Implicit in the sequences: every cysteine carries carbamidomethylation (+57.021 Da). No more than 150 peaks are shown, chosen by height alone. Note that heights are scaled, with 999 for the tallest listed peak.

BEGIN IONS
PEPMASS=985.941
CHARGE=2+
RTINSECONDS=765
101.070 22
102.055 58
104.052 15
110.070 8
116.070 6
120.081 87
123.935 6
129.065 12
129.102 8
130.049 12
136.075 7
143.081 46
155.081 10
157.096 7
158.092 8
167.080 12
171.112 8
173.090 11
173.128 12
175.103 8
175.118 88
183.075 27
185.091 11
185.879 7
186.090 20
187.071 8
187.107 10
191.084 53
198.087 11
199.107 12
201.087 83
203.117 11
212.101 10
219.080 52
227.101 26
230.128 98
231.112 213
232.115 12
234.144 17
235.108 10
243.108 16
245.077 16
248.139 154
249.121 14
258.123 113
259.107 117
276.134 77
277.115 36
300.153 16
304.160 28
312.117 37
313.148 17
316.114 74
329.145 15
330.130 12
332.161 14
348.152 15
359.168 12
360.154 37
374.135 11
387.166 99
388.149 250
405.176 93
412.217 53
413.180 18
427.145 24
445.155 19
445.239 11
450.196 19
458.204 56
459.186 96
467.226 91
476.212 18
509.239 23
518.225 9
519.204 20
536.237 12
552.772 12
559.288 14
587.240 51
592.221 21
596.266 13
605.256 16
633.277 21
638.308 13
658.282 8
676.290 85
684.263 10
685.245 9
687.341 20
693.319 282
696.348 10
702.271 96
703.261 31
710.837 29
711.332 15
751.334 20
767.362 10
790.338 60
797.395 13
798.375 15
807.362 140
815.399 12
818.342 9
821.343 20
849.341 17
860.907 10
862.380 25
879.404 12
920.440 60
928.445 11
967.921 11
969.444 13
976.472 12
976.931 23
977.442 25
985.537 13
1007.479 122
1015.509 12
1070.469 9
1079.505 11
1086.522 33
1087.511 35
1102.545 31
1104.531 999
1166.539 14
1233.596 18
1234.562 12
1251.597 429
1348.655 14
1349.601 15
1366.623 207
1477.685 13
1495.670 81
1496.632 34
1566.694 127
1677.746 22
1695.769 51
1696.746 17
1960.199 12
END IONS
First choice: QFEAEDFPSLNPEYER, 99%
Elemental formula: C88H123N21O31
Monoisotopic mass: 1969.8694 Da
Bond coverage: 14 of 15
Precursor neutral mass: 1969.867 Da
Order not shown by the fragments: Q1-F2
Interpreted peaks:
m/z 101.070: a1
m/z 102.055: imm E
m/z 120.081: imm F
m/z 136.075: imm Y
m/z 157.096: PS-28 internal
m/z 158.092: y1-17
m/z 167.080: PS-18 internal
m/z 173.090: EA-28 internal
m/z 175.118: y1
m/z 183.075: EA-18 internal
m/z 185.091: PS internal
m/z 199.107: PE-28 internal
m/z 201.087: EA internal
m/z 212.101: NP internal
m/z 227.101: PE internal
m/z 245.077: ED internal
m/z 248.139: a2
m/z 258.123: b2-18
m/z 259.107: b2-17
m/z 276.134: b2
m/z 304.160: y2
m/z 312.117: EAE-18 internal
m/z 316.114: AED internal
m/z 330.130: EAE internal
m/z 332.161: FPS internal
m/z 348.152: FEA internal
m/z 360.154: DFP internal
m/z 387.166: b3-18
m/z 388.149: b3-17
m/z 405.176: b3
m/z 412.217: PSLN internal
m/z 445.155: EAED internal
m/z 450.196: y3-17
m/z 458.204: b4-18
m/z 459.186: b4-17
m/z 467.226: y3
m/z 476.212: b4
m/z 519.204: PEYE internal
m/z 552.772: y9^2
m/z 587.240: b5-18
m/z 596.266: y4
m/z 605.256: b5
m/z 676.290: y5-17
m/z 693.319: y5
m/z 702.271: b6-18
m/z 703.261: b6-17
m/z 790.338: y6-17
m/z 807.362: y6
m/z 849.341: b7-18
m/z 920.440: y7
m/z 976.931: prec-18^2
m/z 1007.479: y8
m/z 1086.522: y9-18
m/z 1087.511: y9-17
m/z 1104.531: y9
m/z 1233.596: y10-18
m/z 1234.562: y10-17
m/z 1251.597: y10
m/z 1349.601: y11-17
m/z 1366.623: y11
m/z 1495.670: y12
m/z 1566.694: y13
m/z 1677.746: y14-18

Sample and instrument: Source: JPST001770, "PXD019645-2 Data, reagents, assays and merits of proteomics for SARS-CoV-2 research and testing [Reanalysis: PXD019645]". The proteins underwent trypsin digestion. Recorded on Orbitrap Fusion Lumos.